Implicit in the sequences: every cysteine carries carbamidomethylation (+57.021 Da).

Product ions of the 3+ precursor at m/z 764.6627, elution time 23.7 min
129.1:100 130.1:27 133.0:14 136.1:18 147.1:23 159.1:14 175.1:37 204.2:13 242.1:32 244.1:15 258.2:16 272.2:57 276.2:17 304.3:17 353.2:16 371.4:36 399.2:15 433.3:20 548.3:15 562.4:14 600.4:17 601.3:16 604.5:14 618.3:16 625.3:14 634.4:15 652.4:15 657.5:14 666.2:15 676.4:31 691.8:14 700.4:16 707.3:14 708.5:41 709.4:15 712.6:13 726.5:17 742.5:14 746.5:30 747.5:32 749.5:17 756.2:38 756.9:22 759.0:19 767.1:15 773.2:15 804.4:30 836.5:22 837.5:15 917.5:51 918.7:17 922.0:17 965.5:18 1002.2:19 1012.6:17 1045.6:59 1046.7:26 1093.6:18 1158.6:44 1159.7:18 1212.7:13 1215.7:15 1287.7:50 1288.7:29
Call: DSSCDAIKEASYECKDQTGK - 0.99
Matched intensity: 38%; Backbone bonds with an ion: 13 of 19; From protein: VWFD domain-containing protein (A0A913X183); Location: 288-307; Organism: Exaiptasia diaphana; Order not shown by the fragments: C4-I7, E9-A10, S11-Y12, Q17-T18
Peak annotations:
129.1 → y1-H2O
136.1 → immonium Y
147.1 → y1
175.1 → a2
204.2 → y2
272.2 → b3-H2O
433.3 → y4
548.3 → y5
618.3 → b6-H2O
676.4 → y6
708.5 → y12++
726.5 → y19+++
749.5 → b7
759.0 → parent-H2O+++
836.5 → y7
837.5 → y7 isotope
965.5 → y8
1002.2 → y17++
1045.6 → y18++
1215.7 → y10

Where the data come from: The sample was obtained from Exaiptasia diaphana. The study asks how the identity of the dinoflagellate symbiont (native Breviolum minutum versus non-native Symbiodinium microadriaticum or Durusdinium trenchii) shapes the host proteome and metabolome response of the anemone Aiptasia to heat stress. Inoculated anemones were kept at control temperature or ramped to 32 °C, with 5 replicate jars per symbiont and temperature, and the host fraction was analysed. Host fraction separated from symbionts by centrifugation, freeze-dried; proteins from metabolite-extraction pellet by filter-aided prep (SDC, reduction, alkylation, trypsin), C18 desalting; nanoLC C18 gradient, Orbitrap Fusion Lumos DDA top-20 HCD, ion-trap MS2. The sample: material: host tissue fraction (symbionts removed). Enzyme used for proteolysis: trypsin. Recorded with HCD fragmentation (instrument: Orbitrap Fusion Lumos). Expect fragment mass errors of up to 0.5 m/z.